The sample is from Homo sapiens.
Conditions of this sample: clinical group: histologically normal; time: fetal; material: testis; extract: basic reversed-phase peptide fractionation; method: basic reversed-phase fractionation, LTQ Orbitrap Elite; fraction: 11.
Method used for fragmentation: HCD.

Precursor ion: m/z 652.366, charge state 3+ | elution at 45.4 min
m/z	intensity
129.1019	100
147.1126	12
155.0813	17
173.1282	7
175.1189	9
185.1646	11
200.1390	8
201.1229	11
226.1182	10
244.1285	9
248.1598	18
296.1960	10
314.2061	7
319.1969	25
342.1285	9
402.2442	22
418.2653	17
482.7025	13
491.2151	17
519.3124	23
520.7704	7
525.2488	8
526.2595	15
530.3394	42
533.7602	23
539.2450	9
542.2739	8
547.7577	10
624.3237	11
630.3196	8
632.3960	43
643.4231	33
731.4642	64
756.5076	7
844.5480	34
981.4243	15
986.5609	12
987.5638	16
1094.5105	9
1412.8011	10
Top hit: (carb)-KGDAKPEDNLLVLTVATK
Assignment confidence: firm
Theoretical neutral mass: 1954.0735 Da
Intensity explained: 62%
Source protein: Procollagen-lysine,2-oxoglutarate 5-dioxygenase 1 (PLOD1, Q02809)
Observed mass: 1954.076 Da
Fragment assignments:
* 147.1126 = y1
* 248.1598 = y2
* 319.1969 = y3
* 418.2653 = y4
* 519.3124 = y5
* 632.3960 = y6
* 731.4642 = y7
* 844.5480 = y8
* 1412.8011 = y13
* 129.1019 = y1-H2O
* 201.1229 = y4-NH3++
* 526.2595 = b5-NH3
* 981.4243 = b9-NH3
* 491.2151 = b9-NH3++
* 1094.5105 = b10-NH3
* 547.7577 = b10-NH3++
* 200.1390 = AK internal
* 296.1960 = VLT-H2O internal
* 314.2061 = VLT internal
* 342.1285 = PED internal